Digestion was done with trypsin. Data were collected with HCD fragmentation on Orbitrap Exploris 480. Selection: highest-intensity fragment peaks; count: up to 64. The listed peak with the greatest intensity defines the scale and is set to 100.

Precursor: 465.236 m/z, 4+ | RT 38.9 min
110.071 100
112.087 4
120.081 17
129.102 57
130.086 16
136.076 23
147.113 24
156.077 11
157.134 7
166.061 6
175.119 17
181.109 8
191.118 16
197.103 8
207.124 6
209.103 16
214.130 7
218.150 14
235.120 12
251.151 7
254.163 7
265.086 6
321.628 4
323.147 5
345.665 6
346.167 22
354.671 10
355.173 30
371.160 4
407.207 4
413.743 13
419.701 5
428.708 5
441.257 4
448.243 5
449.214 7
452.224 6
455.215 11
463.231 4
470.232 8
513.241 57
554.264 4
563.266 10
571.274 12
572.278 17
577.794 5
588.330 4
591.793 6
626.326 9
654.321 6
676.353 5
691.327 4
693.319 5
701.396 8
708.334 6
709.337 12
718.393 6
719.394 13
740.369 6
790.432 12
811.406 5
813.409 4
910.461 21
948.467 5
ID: GRPSDLNAHPHLDTEAK
Certainty: very high
Modified residues: none
Calculated monoisotopic mass: 1856.9129 Da
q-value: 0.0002
Precursor neutral mass: 1856.915 Da
Fragment assignments:
* 110.071 = imm. H
* 112.087 = imm. R-NH3
* 129.102 = y1-H2O
* 130.086 = y1-NH3
* 147.113 = y1
* 181.109 = AH-CO internal
* 197.103 = b2-NH3
* 207.124 = HP-CO internal
* 209.103 = AH internal
* 214.130 = b2
* 218.150 = y2
* 235.120 = HP internal
* 251.151 = HL internal
* 254.163 = RP internal
* 323.147 = NAH internal
* 407.207 = y7²⁺
* 448.243 = y4
* 463.231 = PHLD internal
* 513.241 = b5
* 563.266 = y5
* 571.274 = b16³⁺
* 591.793 = b11²⁺
* 626.326 = b6
* 676.353 = y6
* 693.319 = PHLDTE internal
* 740.369 = b7
* 811.406 = b8
* 813.409 = y7
* 910.461 = y8
* 948.467 = b9